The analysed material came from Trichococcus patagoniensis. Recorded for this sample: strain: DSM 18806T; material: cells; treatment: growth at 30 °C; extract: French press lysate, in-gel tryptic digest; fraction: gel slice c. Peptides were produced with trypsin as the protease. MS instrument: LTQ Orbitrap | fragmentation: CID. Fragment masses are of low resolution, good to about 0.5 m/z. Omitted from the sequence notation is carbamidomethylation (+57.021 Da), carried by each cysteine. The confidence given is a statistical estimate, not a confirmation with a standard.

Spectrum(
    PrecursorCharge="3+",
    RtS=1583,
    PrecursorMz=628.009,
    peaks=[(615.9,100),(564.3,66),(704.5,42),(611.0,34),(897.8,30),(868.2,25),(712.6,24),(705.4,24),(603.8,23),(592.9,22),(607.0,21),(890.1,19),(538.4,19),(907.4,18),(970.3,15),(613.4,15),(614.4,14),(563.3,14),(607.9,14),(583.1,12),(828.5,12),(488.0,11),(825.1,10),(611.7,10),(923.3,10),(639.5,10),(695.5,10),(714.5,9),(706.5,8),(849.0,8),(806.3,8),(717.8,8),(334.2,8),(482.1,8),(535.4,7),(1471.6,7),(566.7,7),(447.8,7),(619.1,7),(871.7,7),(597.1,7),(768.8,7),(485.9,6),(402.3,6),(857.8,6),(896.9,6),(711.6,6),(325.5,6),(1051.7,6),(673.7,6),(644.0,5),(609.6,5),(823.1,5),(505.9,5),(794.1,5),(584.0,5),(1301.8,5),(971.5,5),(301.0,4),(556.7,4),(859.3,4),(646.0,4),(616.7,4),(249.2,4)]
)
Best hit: GQYVKNVSVTTTFGPGVK
Probability: 0.90
Mods: none; Formula: C85H136N22O26; Bonds covered: 6 of 17; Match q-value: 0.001; Organism: Trichococcus patagoniensis; Order not shown by the fragments: G1-Q2, Y3-V4, K5-N6, V7-V9, T11-V17
Assigned peaks: {"806.3": "y8", "907.4": "y9", "597.1": "y12^2", "717.8": "y14^2", "849.0": "y16^2", "488.0": "b9^2", "868.2": "b17^2", "704.5": "b13-18^2"}